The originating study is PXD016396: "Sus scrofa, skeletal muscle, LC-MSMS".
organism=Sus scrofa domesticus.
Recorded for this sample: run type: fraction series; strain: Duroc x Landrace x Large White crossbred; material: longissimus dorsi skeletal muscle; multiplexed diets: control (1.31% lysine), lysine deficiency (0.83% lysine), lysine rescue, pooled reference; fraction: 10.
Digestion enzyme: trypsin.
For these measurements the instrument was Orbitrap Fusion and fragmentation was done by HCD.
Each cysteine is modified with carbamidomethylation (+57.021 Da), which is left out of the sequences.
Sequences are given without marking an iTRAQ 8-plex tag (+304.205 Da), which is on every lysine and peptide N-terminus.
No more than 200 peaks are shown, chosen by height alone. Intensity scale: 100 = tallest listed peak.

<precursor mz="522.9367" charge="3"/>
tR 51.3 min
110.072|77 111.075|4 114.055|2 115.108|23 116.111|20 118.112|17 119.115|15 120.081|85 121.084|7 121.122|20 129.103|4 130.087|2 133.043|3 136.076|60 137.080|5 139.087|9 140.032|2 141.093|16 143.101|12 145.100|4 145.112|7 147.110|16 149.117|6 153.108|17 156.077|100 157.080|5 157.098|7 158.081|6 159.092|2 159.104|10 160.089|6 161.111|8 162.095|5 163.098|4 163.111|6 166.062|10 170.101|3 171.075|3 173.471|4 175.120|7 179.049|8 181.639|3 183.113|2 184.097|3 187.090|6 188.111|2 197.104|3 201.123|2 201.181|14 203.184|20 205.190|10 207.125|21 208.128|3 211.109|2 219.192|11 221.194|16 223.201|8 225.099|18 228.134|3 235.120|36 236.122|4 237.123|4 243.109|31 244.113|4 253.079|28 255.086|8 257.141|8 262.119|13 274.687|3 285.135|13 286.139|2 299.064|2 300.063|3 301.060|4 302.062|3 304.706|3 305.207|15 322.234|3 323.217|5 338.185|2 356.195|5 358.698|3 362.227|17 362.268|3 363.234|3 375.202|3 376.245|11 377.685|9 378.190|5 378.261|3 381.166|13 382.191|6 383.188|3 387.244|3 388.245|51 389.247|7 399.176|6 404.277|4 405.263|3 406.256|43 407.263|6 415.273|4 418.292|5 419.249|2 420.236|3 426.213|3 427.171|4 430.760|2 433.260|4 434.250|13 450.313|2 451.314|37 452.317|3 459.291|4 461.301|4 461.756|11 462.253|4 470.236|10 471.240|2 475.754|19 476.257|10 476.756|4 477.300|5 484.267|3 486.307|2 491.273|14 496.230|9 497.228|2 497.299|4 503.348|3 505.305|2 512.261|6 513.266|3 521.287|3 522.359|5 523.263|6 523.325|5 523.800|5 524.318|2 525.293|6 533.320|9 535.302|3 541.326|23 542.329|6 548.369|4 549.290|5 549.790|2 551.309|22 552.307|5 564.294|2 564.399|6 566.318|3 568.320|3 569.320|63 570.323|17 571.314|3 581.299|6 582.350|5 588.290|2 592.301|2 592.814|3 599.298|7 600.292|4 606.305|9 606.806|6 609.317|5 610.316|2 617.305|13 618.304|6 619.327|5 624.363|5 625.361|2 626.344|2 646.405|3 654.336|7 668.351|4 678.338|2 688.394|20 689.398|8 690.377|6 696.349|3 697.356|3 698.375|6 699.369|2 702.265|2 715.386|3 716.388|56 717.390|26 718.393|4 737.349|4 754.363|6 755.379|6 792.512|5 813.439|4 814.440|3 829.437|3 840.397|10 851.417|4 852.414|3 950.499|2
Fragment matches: 110.072 [imm H] | 111.075 [imm H iso1] | 115.108 [tag reporter] | 116.111 [tag reporter] | 118.112 [tag reporter] | 119.115 [tag reporter] | 121.122 [tag reporter] | 136.076 [imm Y] | 137.080 [imm Y iso1] | 156.077 [y1] | 157.080 [y1 iso1] | 183.113 [int LS-18] | 201.123 [int LS] | 207.125 [int PH-28] | 208.128 [int PH-28 iso1] | 225.099 [y2-18] | 228.134 [int NL] | 235.120 [int PH] | 236.122 [int PH iso1] | 243.109 [y2] | 244.113 [y2 iso1] | 257.141 [int HF-28] | 262.119 [int FN] | 285.135 [int HF] | 286.139 [int HF iso1] | 338.185 [y3-18] | 356.195 [y3] | 375.202 [int FNL] | 377.685 [y6(2+)] | 378.190 [y6(2+) iso1] | 378.261 [a1] | 399.176 [int HFN] | 406.256 [b1] | 407.263 [b1 iso1] | 426.213 [y7(2+)] | 470.236 [y4] | 471.240 [y4 iso1] | 475.754 [b5(2+)] | 476.257 [b5(2+) iso1] | 476.756 [b5(2+) iso2] | 496.230 [int PHFN] | 512.261 [int HFNL] | 513.266 [int HFNL iso1] | 541.326 [a2] | 542.329 [a2 iso1] | 549.290 [b6(2+)] | 549.790 [b6(2+) iso1] | 551.309 [b2-18] | 569.320 [b2] | 570.323 [b2 iso1] | 599.298 [y5-18] | 606.305 [b7(2+)] | 606.806 [b7(2+) iso1] | 609.317 [int PHFNL] | 610.316 [int PHFNL iso1] | 617.305 [y5] | 618.304 [y5 iso1] | 654.336 [b8-17(2+)] | 688.394 [a3] | 689.398 [a3 iso1] | 696.349 [int PHFNLS] | 697.356 [int PHFNLS iso1] | 698.375 [b3-18] | 716.388 [b3] | 717.390 [b3 iso1] | 718.393 [b3 iso2] | 737.349 [y6-17] | 754.363 [y6] | 813.439 [b4] | 814.440 [b4 iso1] | 851.417 [y7] | 852.414 [y7 iso1] | 950.499 [b5]
Candidate peptides:
1. TYFPHFNLSH (confidence 99%)
Modifications: only the fixed ones
Formula: C68[13C]7H103N18[15N]O18
Precursor error: -3.2 ppm
Intensity explained: 53%
Cleavages seen: 9 of 9
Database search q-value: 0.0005
Measured neutral mass: 1565.788 Da
Termini: one end was not made by the enzyme